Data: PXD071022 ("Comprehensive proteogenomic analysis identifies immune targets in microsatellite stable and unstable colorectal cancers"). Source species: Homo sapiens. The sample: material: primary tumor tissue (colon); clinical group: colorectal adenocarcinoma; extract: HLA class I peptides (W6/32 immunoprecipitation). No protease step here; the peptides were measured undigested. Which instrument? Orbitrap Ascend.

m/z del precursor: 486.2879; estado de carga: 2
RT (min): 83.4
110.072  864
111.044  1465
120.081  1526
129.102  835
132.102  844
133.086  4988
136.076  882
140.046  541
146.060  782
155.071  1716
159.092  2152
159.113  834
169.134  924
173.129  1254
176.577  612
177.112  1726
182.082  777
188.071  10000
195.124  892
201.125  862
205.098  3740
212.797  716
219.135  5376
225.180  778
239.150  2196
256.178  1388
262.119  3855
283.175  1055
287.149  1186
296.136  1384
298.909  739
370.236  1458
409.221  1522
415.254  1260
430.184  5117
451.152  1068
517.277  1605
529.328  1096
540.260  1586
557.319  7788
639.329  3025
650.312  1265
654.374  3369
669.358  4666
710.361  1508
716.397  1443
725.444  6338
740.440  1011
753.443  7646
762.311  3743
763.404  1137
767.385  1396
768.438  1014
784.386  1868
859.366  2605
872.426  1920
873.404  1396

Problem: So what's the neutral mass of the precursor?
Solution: 970.561 Da, from (m/z − 1.00728) × 2.

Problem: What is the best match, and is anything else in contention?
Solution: VRPGFPVSL
ID confidence: near certain, 99%

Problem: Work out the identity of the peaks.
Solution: 132.102 y1 +L, 219.135 y2 +S, 415.254 y4 +PV, 716.397 y7 +PGF, 256.178 b2 +VR, 557.319 b5 +PGF, 654.374 b6 +P, 753.443 b7 +V, 201.125 y2-H2O, 239.150 b2-NH3, 529.328 a5, 725.444 a7, 120.081 immonium F
Further peaks fit a co-eluting peptide: SAHLMVAGW (2+, m/z 486.24): 205.098 y1, 262.119 y2, 296.136 b3, 409.221 b4, 540.260 b5, 639.329 b6, 767.385 b8